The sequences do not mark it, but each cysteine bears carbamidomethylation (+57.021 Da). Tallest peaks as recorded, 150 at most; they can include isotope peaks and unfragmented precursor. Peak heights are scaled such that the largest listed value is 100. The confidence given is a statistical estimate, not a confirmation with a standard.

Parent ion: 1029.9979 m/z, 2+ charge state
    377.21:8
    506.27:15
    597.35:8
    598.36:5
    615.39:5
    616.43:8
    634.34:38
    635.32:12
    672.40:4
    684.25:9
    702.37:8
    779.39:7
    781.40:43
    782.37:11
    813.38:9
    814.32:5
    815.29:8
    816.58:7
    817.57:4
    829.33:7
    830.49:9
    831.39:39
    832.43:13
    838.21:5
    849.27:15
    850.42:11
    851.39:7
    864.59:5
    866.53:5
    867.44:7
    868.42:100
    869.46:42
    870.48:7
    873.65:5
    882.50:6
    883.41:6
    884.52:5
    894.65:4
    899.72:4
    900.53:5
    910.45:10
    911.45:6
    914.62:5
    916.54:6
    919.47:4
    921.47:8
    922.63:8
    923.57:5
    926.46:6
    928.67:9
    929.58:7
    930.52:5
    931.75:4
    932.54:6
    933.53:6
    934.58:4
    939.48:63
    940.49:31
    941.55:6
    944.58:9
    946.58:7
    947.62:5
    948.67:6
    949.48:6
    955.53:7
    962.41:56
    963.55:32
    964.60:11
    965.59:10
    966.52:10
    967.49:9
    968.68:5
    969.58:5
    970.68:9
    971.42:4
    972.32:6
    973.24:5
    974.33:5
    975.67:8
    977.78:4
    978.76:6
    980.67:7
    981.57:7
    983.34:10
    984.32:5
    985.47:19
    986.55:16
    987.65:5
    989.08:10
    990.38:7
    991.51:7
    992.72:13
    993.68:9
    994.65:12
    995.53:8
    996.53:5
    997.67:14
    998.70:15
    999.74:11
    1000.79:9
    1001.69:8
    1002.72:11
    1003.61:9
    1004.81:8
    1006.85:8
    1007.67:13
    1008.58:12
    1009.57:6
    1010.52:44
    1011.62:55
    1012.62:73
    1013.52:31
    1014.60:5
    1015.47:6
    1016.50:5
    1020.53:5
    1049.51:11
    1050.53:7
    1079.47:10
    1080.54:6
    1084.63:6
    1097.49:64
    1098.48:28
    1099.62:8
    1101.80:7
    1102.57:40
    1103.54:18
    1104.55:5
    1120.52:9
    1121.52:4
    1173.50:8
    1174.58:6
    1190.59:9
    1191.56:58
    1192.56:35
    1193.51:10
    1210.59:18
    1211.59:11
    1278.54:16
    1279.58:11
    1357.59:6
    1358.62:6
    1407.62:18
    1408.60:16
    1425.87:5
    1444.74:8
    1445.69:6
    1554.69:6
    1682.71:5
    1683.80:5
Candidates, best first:
- [Acetyl]-ASLATESFISAASFQETTR | 60%
Observed mass: 2057.981 Da
Peaks accounted for: y3 = 377.21 | y4 = 506.27 | b6-H2O = 597.35 | b6 = 615.39 | y5 = 634.34 | y5 iso1 = 635.32 | b7-H2O = 684.25 | b7 = 702.37 | y6 = 781.40 | y6 iso1 = 782.37 | b8-H2O = 831.39 | b8-H2O iso1 = 832.43 | b8 = 849.27 | y7 = 868.42 | y7 iso1 = 869.46 | y8-H2O = 921.47 | y8 = 939.48 | y8 iso1 = 940.49 | b9 = 962.41 | b9 iso1 = 963.55 | y9 = 1010.52 | b10 = 1049.51 | b10 iso1 = 1050.53 | y10-H2O = 1079.47 | y10 = 1097.49 | y10 iso1 = 1098.48 | b11-H2O = 1102.57 | b11-H2O iso1 = 1103.54 | b11 = 1120.52 | b11 iso1 = 1121.52 | b12-H2O = 1173.50 | b12-H2O iso1 = 1174.58 | b12 = 1191.56 | b12 iso1 = 1192.56 | y11 = 1210.59 | y11 iso1 = 1211.59 | b13 = 1278.54 | b13 iso1 = 1279.58 | y12 = 1357.59 | y12 iso1 = 1358.62 | b14-H2O = 1407.62 | b14-H2O iso1 = 1408.60 | y13 = 1444.74 | y13 iso1 = 1445.69 | b16 = 1682.71 | b16 iso1 = 1683.80

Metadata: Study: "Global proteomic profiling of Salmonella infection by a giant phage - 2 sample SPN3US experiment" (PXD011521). The study profiles the proteome of Salmonella enterica serovar Typhimurium cells infected with the giant phage SPN3US. It compares them with an uninfected culture at 20 minutes post infection. Each sample's gel lane was cut into six slices that were analysed separately. Proteolysis was carried out with trypsin. What were the spectra measured on? LTQ Orbitrap Velos. Fragment masses are of low resolution, good to about 0.5 m/z.